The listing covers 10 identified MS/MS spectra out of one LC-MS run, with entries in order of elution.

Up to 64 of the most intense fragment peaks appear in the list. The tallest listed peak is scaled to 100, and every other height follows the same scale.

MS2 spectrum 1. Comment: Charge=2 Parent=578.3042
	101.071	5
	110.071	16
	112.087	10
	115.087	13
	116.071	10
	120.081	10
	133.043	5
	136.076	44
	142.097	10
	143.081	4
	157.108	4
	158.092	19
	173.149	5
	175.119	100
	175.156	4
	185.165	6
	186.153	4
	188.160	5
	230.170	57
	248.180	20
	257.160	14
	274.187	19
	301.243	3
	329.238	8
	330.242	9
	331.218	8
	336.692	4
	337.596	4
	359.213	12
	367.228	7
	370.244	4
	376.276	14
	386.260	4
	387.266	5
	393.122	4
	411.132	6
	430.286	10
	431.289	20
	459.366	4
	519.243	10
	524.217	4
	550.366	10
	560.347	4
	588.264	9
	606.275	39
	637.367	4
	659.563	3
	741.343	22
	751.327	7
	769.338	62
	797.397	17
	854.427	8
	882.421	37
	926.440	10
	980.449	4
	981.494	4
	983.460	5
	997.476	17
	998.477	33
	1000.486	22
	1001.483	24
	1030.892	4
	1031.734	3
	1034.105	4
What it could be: {"(tmt)-EC(cam)SYLVR": "99%"}
Fragment matches:
ion	m/z
y1	175.119
y2	274.187
y5	637.367
y6	797.397
b1	359.213
b2	519.243
b3	606.275
b4	769.338
b5	882.421
b6	981.494
y1-H2O	157.108
y1-NH3	158.092
y2-NH3	257.160
y3-NH3	370.244
b3-H2O	588.264
b4-H2O	751.327
a1	331.218
a4	741.343
a5	854.427
internal C(cam)SY-H2O	393.122
internal C(cam)SY	411.132
internal C(cam)SYL	524.217
Imm-R-NH3	112.087
Imm-C(cam)	133.043
Imm-Y	136.076
intact tag	230.170

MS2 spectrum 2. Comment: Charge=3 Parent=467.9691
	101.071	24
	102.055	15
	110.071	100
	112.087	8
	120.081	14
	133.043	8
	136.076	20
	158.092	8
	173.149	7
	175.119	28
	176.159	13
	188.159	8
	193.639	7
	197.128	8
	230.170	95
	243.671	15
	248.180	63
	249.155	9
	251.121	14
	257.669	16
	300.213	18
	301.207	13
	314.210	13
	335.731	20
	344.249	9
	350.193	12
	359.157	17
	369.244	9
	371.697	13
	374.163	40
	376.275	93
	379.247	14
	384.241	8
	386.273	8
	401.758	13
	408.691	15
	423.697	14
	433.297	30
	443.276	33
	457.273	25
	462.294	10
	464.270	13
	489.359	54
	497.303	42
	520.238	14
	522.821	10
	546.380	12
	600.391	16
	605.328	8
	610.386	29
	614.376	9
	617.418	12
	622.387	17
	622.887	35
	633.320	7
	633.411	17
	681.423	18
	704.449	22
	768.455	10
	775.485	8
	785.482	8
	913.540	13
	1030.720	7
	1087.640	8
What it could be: {"(tmt)-RQLASQLK(tmt)": "99%"}
Fragment matches:
ion	m/z
y1	376.275
y2	489.359
y3	617.418
y4	704.449
y5	775.485
b1	386.273
b1²⁺	193.639
b2²⁺	257.669
b3²⁺	314.210
b5	785.482
b6	913.540
b6²⁺	457.273
y3-NH3	600.391
b2-NH3	497.303
b2-NH3²⁺	249.155
b3-NH3	610.386
b4-NH3	681.423
b5-NH3	768.455
b5-H2O²⁺	384.241
precursor-NH3³⁺	462.294
Imm-Q	101.071
Imm-R-NH3	112.087
intact tag	230.170

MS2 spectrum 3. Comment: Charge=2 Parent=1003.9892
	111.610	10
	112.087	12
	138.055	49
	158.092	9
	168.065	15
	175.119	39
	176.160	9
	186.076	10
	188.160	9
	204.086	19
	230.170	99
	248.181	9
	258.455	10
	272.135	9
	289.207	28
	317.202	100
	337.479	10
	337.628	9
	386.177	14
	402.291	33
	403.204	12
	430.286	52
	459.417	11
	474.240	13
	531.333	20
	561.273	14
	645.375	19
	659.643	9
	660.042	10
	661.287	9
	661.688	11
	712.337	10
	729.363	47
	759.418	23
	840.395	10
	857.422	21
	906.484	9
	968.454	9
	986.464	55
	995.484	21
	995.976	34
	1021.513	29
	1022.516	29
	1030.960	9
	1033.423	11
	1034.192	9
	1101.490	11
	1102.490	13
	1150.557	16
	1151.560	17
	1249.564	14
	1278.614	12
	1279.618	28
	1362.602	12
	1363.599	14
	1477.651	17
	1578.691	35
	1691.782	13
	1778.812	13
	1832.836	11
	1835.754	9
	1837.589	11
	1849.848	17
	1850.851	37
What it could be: {"(tmt)-SITNNFDEQPASAGGNR": "99%"}
Fragment matches:
ion	m/z
y1	175.119
y4	403.204
y5	474.240
y6	561.273
y8	729.363
y9	857.422
y10	986.464
y11	1101.490
y13	1362.602
b1	317.202
b2	430.286
b3	531.333
b4	645.375
b5	759.418
b6	906.484
b7	1021.513
b8	1150.557
b9	1278.614
y1-NH3	158.092
y2-NH3	272.135
y4-NH3	386.177
y8-NH3	712.337
y9-NH3	840.395
y10-H2O	968.454
a1	289.207
a2	402.291
precursor-NH3²⁺	995.484
Imm-R-NH3	112.087
intact tag	230.170
b7 isotope	1022.516
y11 isotope	1102.490
b8 isotope	1151.560
y13 isotope	1363.599

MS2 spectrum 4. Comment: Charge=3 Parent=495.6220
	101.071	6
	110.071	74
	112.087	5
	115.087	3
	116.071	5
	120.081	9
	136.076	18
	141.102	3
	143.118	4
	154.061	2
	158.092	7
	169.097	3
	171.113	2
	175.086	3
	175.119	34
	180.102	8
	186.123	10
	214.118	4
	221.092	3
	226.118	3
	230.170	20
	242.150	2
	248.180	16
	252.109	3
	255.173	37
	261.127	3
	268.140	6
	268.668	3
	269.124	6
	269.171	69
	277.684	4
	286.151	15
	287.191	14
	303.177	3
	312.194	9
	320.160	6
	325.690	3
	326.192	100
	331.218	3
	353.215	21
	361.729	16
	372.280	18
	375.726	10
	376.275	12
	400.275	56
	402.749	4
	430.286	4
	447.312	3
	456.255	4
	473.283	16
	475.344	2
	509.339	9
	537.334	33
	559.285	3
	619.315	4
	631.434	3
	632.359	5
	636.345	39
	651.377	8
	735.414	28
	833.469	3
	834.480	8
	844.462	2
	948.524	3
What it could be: {"(tmt)-GLHNVVYGIQR": "99%"}
Fragment matches:
ion	m/z
y1	175.119
y2	303.177
y4	473.283
y5	636.345
y6	735.414
y7	834.480
y8	948.524
b1	287.191
b2	400.275
b3	537.334
b3²⁺	269.171
b4	651.377
b4²⁺	326.192
b5²⁺	375.726
y1-NH3	158.092
y2-NH3	286.151
y4-NH3	456.255
y5-NH3	619.315
a2	372.280
a3	509.339
internal GI-CO	143.118
internal GI	171.113
internal NV-CO	186.123
internal NV	214.118
internal YG	221.092
internal IQ	242.150
internal HN	252.109
internal VYG	320.160
Imm-Q	101.071
Imm-H	110.071
Imm-R-NH3	112.087
Imm-Y	136.076
intact tag	230.170

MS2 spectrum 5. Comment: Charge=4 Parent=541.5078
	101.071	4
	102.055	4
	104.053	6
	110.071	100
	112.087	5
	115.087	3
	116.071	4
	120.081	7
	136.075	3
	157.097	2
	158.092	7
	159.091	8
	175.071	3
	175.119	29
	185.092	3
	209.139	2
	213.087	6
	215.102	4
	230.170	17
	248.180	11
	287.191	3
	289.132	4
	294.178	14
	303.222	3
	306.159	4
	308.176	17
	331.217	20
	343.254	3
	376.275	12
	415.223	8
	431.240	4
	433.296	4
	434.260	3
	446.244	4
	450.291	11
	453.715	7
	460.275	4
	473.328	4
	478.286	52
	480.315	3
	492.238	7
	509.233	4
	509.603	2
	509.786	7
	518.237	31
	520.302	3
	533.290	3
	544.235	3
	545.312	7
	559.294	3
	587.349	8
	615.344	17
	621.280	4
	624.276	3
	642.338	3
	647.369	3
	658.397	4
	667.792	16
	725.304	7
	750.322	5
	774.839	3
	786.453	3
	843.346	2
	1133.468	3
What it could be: {"(tmt)-TFHVDSPDEREEWMR": "99%"}
Fragment matches:
ion	m/z
y1	175.119
y2	306.159
y3	492.238
y4	621.280
y5	750.322
y6²⁺	453.715
y7²⁺	518.237
y9²⁺	624.276
y10²⁺	667.792
y11²⁺	725.304
y12²⁺	774.839
b1	331.217
b2	478.286
b3	615.344
b3²⁺	308.176
b5²⁺	415.223
y1-NH3	158.092
y2-NH3	289.132
y7-H2O²⁺	509.233
y8-NH3	1133.468
b2-H2O	460.275
a1	303.222
a2	450.291
a3	587.349
internal SP-CO	157.097
internal SP	185.092
internal PD	213.087
internal VD	215.102
internal EREE	544.235
Imm-E	102.055
Imm-M	104.053
Imm-H	110.071
Imm-R-NH3	112.087
Imm-F	120.081
Imm-W	159.091
intact tag	230.170

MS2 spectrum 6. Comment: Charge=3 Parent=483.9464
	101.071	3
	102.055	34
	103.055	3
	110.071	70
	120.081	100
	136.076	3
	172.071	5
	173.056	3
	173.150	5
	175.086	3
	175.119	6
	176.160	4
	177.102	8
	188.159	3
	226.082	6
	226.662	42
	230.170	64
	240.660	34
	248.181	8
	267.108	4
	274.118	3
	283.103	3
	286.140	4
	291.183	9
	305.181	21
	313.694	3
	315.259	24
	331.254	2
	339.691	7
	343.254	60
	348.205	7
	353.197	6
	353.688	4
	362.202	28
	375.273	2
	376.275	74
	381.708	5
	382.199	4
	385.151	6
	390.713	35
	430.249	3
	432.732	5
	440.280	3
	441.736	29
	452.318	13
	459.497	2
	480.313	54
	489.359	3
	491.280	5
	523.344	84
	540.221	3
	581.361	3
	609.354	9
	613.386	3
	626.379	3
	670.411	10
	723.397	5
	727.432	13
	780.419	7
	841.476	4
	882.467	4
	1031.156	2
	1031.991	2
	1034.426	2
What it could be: {"(tmt)-IHENGFFK(tmt)": "99%"}
Fragment matches:
ion	m/z
y1	376.275
y2	523.344
y3	670.411
y4	727.432
y5	841.476
b1	343.254
b2	480.313
b2²⁺	240.660
b3	609.354
b3²⁺	305.181
b4	723.397
b4²⁺	362.202
b5	780.419
b5²⁺	390.713
b4-H2O²⁺	353.197
b4-NH3²⁺	353.688
b5-H2O²⁺	381.708
b5-NH3²⁺	382.199
a1	315.259
a2	452.318
a3	581.361
internal NG	172.071
internal HE	267.108
Imm-E	102.055
Imm-H	110.071
Imm-F	120.081
intact tag	230.170

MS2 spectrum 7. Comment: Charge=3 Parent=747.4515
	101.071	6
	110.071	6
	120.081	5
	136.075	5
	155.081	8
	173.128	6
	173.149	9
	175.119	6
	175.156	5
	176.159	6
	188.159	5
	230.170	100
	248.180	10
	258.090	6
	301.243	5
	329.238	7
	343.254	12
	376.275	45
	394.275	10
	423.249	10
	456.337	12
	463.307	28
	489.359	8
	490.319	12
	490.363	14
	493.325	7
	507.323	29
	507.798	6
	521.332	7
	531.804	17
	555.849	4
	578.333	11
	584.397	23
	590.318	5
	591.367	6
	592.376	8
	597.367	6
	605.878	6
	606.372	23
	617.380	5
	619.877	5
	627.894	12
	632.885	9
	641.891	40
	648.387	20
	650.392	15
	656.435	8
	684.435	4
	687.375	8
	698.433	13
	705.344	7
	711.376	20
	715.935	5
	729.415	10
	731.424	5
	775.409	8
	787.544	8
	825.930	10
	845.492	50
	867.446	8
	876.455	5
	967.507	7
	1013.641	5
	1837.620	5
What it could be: {"(tmt)-VTK(tmt)PEPTALPGLDSK(tmt)": "99%"}
Fragment matches:
ion	m/z
y1	376.275
y2	463.307
y3	578.333
y6	845.492
y6²⁺	423.249
b1	329.238
b3	787.544
b3²⁺	394.275
b5	1013.641
b5²⁺	507.323
b6²⁺	555.849
b7²⁺	606.372
b8²⁺	641.891
b9²⁺	698.433
b7-H2O²⁺	597.367
b8-H2O²⁺	632.885
a1	301.243
intact tag	230.170

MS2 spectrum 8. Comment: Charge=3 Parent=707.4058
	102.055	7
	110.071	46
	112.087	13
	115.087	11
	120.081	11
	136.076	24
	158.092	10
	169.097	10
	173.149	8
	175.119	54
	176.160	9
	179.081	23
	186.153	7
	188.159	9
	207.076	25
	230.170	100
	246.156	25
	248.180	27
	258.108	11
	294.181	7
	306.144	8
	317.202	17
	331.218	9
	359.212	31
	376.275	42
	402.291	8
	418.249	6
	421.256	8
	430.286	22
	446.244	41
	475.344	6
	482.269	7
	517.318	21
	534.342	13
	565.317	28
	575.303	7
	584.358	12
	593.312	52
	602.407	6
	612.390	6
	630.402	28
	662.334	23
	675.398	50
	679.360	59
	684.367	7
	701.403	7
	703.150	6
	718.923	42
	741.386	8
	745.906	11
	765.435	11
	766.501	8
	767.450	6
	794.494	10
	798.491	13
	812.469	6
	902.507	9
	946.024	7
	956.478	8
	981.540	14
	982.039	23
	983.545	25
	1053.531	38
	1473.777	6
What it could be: {"(tmt)-SLSLPALRPSGAGPPVSER": "99%"}
Fragment matches:
ion	m/z
y1	175.119
y6	684.367
y7	741.386
y10	956.478
y11	1053.531
y15²⁺	745.906
y18²⁺	902.507
b1	317.202
b2	430.286
b3	517.318
b4	630.402
b6	798.491
b8²⁺	534.342
b13²⁺	718.923
b14²⁺	767.450
y1-NH3	158.092
y15-NH3	1473.777
b4-H2O	612.390
a2	402.291
a4	602.407
precursor-H2O³⁺	701.403
internal PPV	294.181
Imm-E	102.055
Imm-R-NH3	112.087
intact tag	230.170

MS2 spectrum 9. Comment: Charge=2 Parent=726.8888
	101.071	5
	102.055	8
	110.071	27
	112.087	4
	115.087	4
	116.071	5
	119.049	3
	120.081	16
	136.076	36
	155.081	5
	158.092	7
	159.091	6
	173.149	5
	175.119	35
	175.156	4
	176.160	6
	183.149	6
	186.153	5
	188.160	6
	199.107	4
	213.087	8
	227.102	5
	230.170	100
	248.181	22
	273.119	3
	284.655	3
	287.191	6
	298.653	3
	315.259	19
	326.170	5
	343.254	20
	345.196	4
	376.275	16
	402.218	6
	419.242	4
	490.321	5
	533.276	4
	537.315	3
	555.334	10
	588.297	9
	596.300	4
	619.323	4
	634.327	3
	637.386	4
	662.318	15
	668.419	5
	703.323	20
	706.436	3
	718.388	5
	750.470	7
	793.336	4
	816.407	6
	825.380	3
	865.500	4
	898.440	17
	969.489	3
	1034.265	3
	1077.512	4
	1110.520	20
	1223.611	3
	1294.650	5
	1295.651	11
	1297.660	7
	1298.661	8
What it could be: {"(tmt)-LPDIFQGYDR": "90%"}
Fragment matches:
ion	m/z
y1	175.119
y7	898.440
y9	1110.520
b1	343.254
b3	555.334
b4	668.419
y1-NH3	158.092
y2-NH3	273.119
a1	315.259
internal PDI	326.170
Imm-Q	101.071
Imm-R-NH3	112.087
Imm-F	120.081
Imm-Y	136.076
intact tag	230.170

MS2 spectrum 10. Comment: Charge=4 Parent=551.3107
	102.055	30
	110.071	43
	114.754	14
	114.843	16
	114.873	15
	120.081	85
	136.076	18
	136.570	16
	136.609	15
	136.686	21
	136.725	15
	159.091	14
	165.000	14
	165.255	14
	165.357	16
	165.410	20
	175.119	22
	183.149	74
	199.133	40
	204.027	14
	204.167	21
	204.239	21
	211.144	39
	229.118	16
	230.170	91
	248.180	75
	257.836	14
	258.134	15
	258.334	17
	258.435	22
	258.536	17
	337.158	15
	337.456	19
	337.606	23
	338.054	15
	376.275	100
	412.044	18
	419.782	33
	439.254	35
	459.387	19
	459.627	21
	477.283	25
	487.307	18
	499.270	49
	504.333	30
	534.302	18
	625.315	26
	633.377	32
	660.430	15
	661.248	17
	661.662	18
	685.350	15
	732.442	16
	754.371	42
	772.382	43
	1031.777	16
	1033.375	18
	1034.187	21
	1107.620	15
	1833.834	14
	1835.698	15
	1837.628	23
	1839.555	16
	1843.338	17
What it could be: {"(tmt)-GPDWSIPILDFVEQK(tmt)": "99%"}
Fragment matches:
ion	m/z
y1	376.275
y2	504.333
y3	633.377
y4	732.442
y7	1107.620
b3	499.270
b4	685.350
b5	772.382
y2-NH3	487.307
b5-H2O	754.371
internal PILD	439.254
Imm-E	102.055
Imm-F	120.081
Imm-W	159.091
intact tag	230.170

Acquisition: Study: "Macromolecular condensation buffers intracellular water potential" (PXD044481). The material is from Mus musculus. Sample details: material: primary lung fibroblasts; tmt channels: control, hypoosmotic, hyperosmotic, low temperature, high temperature (duplicates) mixed in one run. The proteins had been digested by trypsin. These are HCD spectra acquired on Q Exactive.